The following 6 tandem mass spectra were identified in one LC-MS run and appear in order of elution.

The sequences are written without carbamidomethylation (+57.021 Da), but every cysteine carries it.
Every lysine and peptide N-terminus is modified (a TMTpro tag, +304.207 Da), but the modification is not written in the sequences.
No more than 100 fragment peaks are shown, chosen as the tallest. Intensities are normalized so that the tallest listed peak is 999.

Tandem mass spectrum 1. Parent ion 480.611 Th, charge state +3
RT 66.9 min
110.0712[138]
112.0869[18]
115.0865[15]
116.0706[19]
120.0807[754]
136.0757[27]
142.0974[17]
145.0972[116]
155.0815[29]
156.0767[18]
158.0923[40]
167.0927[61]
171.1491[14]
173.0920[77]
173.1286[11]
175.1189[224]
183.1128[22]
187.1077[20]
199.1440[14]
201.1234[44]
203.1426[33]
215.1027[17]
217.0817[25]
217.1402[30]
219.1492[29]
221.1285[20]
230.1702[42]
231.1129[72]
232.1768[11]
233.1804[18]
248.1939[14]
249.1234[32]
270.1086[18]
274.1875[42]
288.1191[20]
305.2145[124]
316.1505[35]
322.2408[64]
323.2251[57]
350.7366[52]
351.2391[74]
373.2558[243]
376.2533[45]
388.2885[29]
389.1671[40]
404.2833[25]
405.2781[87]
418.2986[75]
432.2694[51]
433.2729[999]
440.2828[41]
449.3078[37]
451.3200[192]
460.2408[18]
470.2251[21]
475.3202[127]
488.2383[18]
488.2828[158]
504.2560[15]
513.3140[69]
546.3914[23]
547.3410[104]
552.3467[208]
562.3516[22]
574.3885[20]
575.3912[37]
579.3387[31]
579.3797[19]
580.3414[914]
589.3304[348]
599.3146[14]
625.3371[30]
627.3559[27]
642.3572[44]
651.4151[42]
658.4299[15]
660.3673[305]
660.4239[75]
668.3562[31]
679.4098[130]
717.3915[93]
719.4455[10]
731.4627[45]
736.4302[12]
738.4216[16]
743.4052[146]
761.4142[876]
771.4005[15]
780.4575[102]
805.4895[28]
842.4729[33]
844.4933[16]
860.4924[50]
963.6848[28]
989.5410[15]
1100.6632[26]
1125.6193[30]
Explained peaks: {"y1": 175.1189, "y2": 274.1875, "y3": 373.2558, "y4": 488.2828, "y5": 589.3304, "y6": 660.3673, "y7": 761.4142, "b1": 433.2729, "b2": 580.3414, "b3": 679.4098, "b4": 780.4575, "y1-NH3": 158.0923, "y6-H2O": 642.3572, "y7-H2O": 743.4052, "y8-H2O": 842.4729, "y9-H2O": 989.5410, "a1": 405.2781, "a2": 552.3467, "a3": 651.4151, "int TA-CO": 145.0972, "int TA-H2O": 155.0815, "int VV-CO": 171.1491, "int TA": 173.0920, "int VT-CO": 173.1286, "int VT-H2O": 183.1128, "int DV-CO": 187.1077, "int VV": 199.1440, "int VT": 201.1234, "int DV": 215.1027, "int TD": 217.0817, "int ATD-H2O": 270.1086, "int ATD": 288.1191, "int TDV": 316.1505, "int TATD": 389.1671, "immonium R-NH3": 112.0869, "immonium F": 120.0807, "tag ion": 305.2145}
Best hit: QFVTATDVVR
Confidence in the match: very strong, 99%
Chemical formula: C58[13C]7H107N15[15N]2O19 | Monoisotopic mass: 1438.8105 Da | Share of listed intensity explained: 72% | Order taken from the database: none

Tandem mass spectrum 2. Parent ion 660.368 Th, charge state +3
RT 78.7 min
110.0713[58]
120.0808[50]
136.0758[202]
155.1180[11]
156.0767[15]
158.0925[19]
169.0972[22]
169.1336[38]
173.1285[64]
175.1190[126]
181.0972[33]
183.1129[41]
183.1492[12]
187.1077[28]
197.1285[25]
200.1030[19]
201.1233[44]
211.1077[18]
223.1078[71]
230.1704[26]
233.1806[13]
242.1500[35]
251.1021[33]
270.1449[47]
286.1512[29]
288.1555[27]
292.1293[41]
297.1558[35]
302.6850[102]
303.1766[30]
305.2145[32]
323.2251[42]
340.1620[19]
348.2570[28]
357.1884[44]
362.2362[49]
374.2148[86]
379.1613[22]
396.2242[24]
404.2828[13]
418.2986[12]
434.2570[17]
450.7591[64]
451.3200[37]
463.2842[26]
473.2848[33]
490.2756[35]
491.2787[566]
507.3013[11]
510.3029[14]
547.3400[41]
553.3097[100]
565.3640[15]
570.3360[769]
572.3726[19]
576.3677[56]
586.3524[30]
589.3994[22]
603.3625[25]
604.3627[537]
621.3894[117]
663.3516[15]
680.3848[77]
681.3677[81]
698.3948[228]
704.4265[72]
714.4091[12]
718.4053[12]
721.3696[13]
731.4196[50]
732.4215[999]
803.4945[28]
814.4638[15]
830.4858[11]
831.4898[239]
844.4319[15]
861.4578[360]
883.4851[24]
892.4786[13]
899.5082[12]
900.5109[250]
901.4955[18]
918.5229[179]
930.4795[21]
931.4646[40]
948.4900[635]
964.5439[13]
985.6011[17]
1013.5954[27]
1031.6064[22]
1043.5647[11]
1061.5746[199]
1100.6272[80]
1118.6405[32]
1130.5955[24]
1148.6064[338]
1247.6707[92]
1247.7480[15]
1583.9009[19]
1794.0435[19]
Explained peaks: {"y1": 175.1190, "y2": 303.1766, "y3": 374.2148, "y4": 473.2848, "y5": 570.3360, "y6": 698.3948, "y7": 861.4578, "y8": 948.4900, "y9": 1061.5746, "y10": 1148.6064, "y11": 1247.6707, "b1": 362.2362, "b2": 491.2787, "b3": 604.3627, "b4": 732.4215, "b5": 831.4898, "b6": 918.5229, "b7": 1031.6064, "b8": 1118.6405, "y1-NH3": 158.0925, "y2-NH3": 286.1512, "y3-NH3": 357.1884, "y5-NH3": 553.3097, "y6-NH3": 681.3677, "y7-NH3": 844.4319, "y8-H2O": 930.4795, "y8-NH3": 931.4646, "y9-H2O": 1043.5647, "y10-H2O": 1130.5955, "b3-H2O": 586.3524, "b4-H2O": 714.4091, "b5-NH3": 814.4638, "b6-H2O": 900.5109, "b6-NH3": 901.4955, "b7-H2O": 1013.5954, "b8-H2O": 1100.6272, "a2": 463.2842, "a3": 576.3677, "a4": 704.4265, "a5": 803.4945, "int VS-H2O": 169.0972, "int PV-CO": 169.1336, "int SL-CO": 173.1285, "int SL-H2O": 183.1129, "int VS": 187.1077, "int PV": 197.1285, "int AQ": 200.1030, "int SL": 201.1233, "int SY-CO": 223.1078, "int LQ": 242.1500, "int SY": 251.1021, "int SLS-H2O": 270.1449, "int SLS": 288.1555, "int YQ": 292.1293, "int SYQ": 379.1613, "int QPVA": 396.2242, "immonium Y": 136.0758, "tag ion": 305.2145}
Best hit: GELQVSLSYQPVAQR
Confidence in the match: very strong, 99%
Chemical formula: C81[13C]7H144N22[15N]2O27 | Monoisotopic mass: 1978.0808 Da | Share of listed intensity explained: 86% | Order taken from the database: none

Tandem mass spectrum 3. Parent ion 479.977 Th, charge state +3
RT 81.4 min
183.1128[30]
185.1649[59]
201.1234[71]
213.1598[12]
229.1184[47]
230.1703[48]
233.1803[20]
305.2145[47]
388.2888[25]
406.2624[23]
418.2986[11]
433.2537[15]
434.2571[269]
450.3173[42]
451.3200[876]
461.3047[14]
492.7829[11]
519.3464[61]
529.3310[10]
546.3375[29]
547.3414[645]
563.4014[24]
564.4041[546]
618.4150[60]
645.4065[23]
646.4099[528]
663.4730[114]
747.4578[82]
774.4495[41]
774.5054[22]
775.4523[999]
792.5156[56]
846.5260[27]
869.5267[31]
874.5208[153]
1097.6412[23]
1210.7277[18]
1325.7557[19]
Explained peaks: {"y1": 451.3200, "y2": 564.4041, "y3": 663.4730, "y4": 792.5156, "b1": 434.2571, "b2": 547.3414, "b3": 646.4099, "b4": 775.4523, "b5": 874.5208, "y4-H2O": 774.5054, "b2-H2O": 529.3310, "a1": 406.2624, "a2": 519.3464, "a3": 618.4150, "a4": 747.4578, "a5": 846.5260, "int LV-CO": 185.1649, "int VE-CO": 201.1234, "int LV": 213.1598, "int VE": 229.1184, "tag ion": 305.2145}
Best hit: ELVEVIK
Confidence in the match: very strong, 99%
Chemical formula: C54[13C]14H118N10[15N]4O18 | Monoisotopic mass: 1436.9100 Da | Share of listed intensity explained: 92% | Order taken from the database: none

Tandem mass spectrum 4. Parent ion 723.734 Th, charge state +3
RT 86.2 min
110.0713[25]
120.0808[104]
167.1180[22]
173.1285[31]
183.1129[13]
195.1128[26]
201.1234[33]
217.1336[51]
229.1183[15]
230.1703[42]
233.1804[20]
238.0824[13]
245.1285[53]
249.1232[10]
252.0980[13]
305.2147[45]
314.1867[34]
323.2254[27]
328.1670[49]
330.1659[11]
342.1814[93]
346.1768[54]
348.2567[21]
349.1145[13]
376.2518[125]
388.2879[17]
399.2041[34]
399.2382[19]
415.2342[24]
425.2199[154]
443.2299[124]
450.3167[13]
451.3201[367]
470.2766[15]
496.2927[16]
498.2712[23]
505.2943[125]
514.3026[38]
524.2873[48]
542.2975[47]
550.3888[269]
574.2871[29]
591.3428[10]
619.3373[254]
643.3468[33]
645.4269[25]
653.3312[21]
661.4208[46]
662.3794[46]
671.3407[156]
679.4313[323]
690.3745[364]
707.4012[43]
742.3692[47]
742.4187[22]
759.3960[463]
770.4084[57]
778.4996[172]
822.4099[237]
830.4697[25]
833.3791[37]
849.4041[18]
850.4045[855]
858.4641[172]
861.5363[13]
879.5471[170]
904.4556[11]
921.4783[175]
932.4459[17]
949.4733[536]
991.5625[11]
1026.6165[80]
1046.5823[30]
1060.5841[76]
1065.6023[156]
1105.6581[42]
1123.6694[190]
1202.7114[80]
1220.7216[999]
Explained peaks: {"y1": 451.3201, "y2": 550.3888, "y3": 679.4313, "y4": 778.4996, "y5": 879.5471, "y6": 1026.6165, "y7": 1123.6694, "y8": 1220.7216, "b1": 376.2518, "b2": 505.2943, "b3": 619.3373, "b4": 690.3745, "b5": 850.4045, "b6": 949.4733, "y3-H2O": 661.4208, "y5-H2O": 861.5363, "y7-H2O": 1105.6581, "y8-H2O": 1202.7114, "b5-NH3": 833.3791, "b6-NH3": 932.4459, "a1": 348.2567, "a3": 591.3428, "a4": 662.3794, "a5": 822.4099, "a6": 921.4783, "int PP-CO": 167.1180, "int TV-CO": 173.1285, "int TV-H2O": 183.1129, "int PP": 195.1128, "int TV": 201.1234, "int PF-CO": 217.1336, "int VE": 229.1183, "int PF": 245.1285, "int FT": 249.1232, "int PFT-H2O": 328.1670, "int TVE": 330.1659, "int PPF": 342.1814, "int PFT": 346.1768, "int PPFT": 443.2299, "int PPFTV": 542.2975, "int PFTVE": 574.2871, "int PPFTVE": 671.3407, "immonium F": 120.0808, "tag ion": 305.2147}
Best hit: AENACVPPFTVEVK
Confidence in the match: very strong, 99%
Chemical formula: C85[13C]14H159N19[15N]4O28S | Monoisotopic mass: 2168.1797 Da | Share of listed intensity explained: 78% | Order taken from the database: none

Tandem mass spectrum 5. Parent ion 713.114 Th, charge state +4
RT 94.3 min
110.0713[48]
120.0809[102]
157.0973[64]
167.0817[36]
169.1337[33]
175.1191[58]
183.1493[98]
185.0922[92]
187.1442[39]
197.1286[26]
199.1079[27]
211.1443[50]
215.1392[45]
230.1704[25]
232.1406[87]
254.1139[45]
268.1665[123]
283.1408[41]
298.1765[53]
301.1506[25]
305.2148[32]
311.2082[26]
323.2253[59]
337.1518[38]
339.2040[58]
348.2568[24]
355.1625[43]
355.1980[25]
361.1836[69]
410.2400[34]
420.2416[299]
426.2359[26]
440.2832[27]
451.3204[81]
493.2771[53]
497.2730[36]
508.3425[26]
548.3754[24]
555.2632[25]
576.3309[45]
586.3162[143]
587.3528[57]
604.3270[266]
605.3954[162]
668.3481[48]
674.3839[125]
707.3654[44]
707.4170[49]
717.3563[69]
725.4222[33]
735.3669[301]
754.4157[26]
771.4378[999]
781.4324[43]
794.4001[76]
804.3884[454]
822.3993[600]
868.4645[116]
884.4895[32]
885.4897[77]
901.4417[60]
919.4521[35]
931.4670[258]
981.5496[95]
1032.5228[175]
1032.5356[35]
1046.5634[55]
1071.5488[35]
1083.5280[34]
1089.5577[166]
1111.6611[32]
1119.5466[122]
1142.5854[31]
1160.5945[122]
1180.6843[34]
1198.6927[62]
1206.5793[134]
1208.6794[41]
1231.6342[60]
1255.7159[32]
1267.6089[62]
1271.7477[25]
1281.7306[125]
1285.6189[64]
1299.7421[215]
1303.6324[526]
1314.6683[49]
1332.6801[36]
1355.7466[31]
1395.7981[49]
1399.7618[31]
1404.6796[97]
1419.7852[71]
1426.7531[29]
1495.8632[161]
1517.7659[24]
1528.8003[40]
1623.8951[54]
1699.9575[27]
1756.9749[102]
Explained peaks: {"y1": 175.1191, "y2": 232.1406, "y3": 361.1836, "y5": 587.3528, "y6": 674.3839, "y7": 771.4378, "y8": 931.4670, "y9": 1032.5228, "y10": 1119.5466, "y11": 1206.5793, "y12": 1303.6324, "y13": 1404.6796, "y14": 1517.7659, "b1": 420.2416, "b3": 604.3270, "b4": 735.3669, "b5": 822.3993, "b6": 919.4521, "b7": 1032.5356, "b8": 1089.5577, "b9": 1160.5945, "b10": 1231.6342, "b11": 1332.6801, "y7-NH3": 754.4157, "y12-H2O": 1285.6189, "b3-H2O": 586.3162, "b4-H2O": 717.3563, "b5-H2O": 804.3884, "b6-H2O": 901.4417, "b8-H2O": 1071.5488, "b9-H2O": 1142.5854, "b11-H2O": 1314.6683, "b13-H2O": 1528.8003, "a3": 576.3309, "a5": 794.4001, "int PS-CO": 157.0973, "int PS-H2O": 167.0817, "int PL-CO": 183.1493, "int PS": 185.0922, "int TL-CO": 187.1442, "int TL-H2O": 197.1286, "int TP": 199.1079, "int PL": 211.1443, "int TL": 215.1392, "int PLG": 268.1665, "int SPL": 298.1765, "int GAAT": 301.1506, "int PLGA": 339.2040, "int SPLG": 355.1980, "int PLGAA": 410.2400, "tag ion": 305.2148}
Best hit: DPSMSPLGAATLTPSSTCPSLIEGR
Confidence in the match: very strong, 99%
Chemical formula: C114[13C]7H202N30[15N]2O42S2 | Monoisotopic mass: 2848.4271 Da | Share of listed intensity explained: 71% | Order taken from the database: P2-S3

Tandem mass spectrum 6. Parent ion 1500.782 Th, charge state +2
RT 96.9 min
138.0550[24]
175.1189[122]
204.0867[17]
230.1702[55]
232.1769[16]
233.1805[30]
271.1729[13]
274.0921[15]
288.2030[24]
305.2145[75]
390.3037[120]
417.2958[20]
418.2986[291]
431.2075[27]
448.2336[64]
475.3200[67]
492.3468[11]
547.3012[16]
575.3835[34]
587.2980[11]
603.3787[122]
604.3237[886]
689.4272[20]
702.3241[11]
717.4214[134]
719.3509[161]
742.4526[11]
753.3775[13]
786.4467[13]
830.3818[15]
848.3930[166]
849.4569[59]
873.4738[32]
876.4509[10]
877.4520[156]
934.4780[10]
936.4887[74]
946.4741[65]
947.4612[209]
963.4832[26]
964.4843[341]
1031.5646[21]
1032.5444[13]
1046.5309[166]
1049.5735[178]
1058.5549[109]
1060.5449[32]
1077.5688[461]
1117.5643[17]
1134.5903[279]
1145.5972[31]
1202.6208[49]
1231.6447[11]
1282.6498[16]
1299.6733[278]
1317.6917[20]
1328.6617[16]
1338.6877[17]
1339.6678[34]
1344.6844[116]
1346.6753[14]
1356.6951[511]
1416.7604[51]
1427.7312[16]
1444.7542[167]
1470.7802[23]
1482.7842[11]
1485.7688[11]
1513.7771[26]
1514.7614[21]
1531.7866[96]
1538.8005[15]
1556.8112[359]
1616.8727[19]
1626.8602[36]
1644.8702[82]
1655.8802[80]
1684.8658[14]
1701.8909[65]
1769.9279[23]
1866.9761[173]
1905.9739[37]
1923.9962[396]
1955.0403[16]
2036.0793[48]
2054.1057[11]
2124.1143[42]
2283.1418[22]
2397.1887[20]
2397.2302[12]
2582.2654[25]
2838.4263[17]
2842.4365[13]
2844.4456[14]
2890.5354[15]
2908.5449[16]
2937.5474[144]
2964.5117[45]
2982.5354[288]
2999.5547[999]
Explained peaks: {"y1": 175.1189, "y2": 288.2030, "y3": 448.2336, "y4": 547.3012, "y5": 604.3237, "y6": 719.3509, "y7": 848.3930, "y8": 947.4612, "y9": 1046.5309, "y10": 1145.5972, "y11": 1202.6208, "y12": 1299.6733, "y13": 1356.6951, "y15": 1556.8112, "y16": 1655.8802, "y17": 1769.9279, "y18": 1866.9761, "y19": 1923.9962, "y21": 2124.1143, "b1": 418.2986, "b2": 475.3200, "b3": 603.3787, "b4": 717.4214, "b5": 877.4520, "b6": 964.4843, "b7": 1077.5688, "b8": 1134.5903, "b9": 1231.6447, "b11": 1444.7542, "b12": 1531.7866, "b13": 1644.8702, "b14": 1701.8909, "b17": 1955.0403, "b18": 2054.1057, "b21": 2397.2302, "y2-NH3": 271.1729, "y3-NH3": 431.2075, "y5-NH3": 587.2980, "y6-NH3": 702.3241, "y7-H2O": 830.3818, "y12-NH3": 1282.6498, "y13-H2O": 1338.6877, "y13-NH3": 1339.6678, "y15-H2O": 1538.8005, "y17-H2O²⁺": 876.4509, "y19-H2O": 1905.9739, "b6-H2O": 946.4741, "b7-NH3": 1060.5449, "b8-NH3": 1117.5643, "b10-NH3": 1328.6617, "b11-NH3": 1427.7312, "b12-H2O": 1513.7771, "b12-NH3": 1514.7614, "b13-H2O": 1626.8602, "b14-NH3": 1684.8658, "b18-H2O": 2036.0793, "a1": 390.3037, "a3": 575.3835, "a4": 689.4272, "a5": 849.4569, "a6": 936.4887, "a7": 1049.5735, "a11": 1416.7604, "a13": 1616.8727, "tag ion": 305.2145}
Best hit: IGQNCSIGPNVSLGPGVVVEDGVCIR
Confidence in the match: very strong, 99%
Chemical formula: C121[13C]7H215N35[15N]2O41S2 | Monoisotopic mass: 2999.5493 Da | Share of listed intensity explained: 76% | Order taken from the database: none

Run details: Organism: Rattus norvegicus. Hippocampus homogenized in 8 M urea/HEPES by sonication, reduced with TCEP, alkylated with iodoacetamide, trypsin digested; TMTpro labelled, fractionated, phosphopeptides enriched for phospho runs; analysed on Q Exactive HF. Sample details: material: hippocampus; time: young adult (8 weeks old at start); tmt mix: ethanol gavage and water gavage rats; fraction: 2. The proteins were cleaved with trypsin. The instrument used was Q Exactive HF.